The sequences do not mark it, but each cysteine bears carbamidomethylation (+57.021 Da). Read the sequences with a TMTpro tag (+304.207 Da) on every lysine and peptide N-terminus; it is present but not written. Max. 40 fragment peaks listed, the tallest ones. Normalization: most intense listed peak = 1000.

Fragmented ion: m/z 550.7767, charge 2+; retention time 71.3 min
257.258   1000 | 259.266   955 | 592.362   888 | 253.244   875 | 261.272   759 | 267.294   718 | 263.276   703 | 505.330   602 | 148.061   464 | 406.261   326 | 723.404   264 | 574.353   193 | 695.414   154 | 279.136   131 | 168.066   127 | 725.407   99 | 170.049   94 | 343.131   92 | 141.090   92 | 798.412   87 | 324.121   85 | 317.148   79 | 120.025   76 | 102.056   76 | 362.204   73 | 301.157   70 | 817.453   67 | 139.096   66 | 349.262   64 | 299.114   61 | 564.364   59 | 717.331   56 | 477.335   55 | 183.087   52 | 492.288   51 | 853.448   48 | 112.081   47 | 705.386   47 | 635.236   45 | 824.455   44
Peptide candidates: {"TVSMETE": 0.95}
Mods: only the fixed ones | Molecular formula: C39[13C]7H78N8[15N]2O18S | Calculated monoisotopic mass: 1099.5392 Da | Mass error: -0.3 ppm | Backbone bonds with an ion: 5 of 6 | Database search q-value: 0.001 | Residues whose order the peaks leave open: E5-T6
Peaks accounted for:
b3	592.362
b2	505.330
y1	148.061
b1	406.261
b4	723.404
b3-H2O	574.353
immonium E	102.056
a3	564.364
a2	477.335
b4-H2O	705.386

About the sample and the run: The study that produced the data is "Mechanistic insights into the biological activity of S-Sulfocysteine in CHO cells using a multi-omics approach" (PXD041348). The sample under study is from Cricetulus griseus. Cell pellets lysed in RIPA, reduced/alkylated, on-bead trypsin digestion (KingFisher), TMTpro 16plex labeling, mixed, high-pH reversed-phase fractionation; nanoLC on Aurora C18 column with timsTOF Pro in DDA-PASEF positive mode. Conditions of this sample: run type: fraction series; strain: CHO-K1 GS; material: cells; extract: tryptic peptides, high pH reversed-phase fraction; fraction: fraction 1. The peptides result from digestion with trypsin. The instrument used was timsTOF Pro.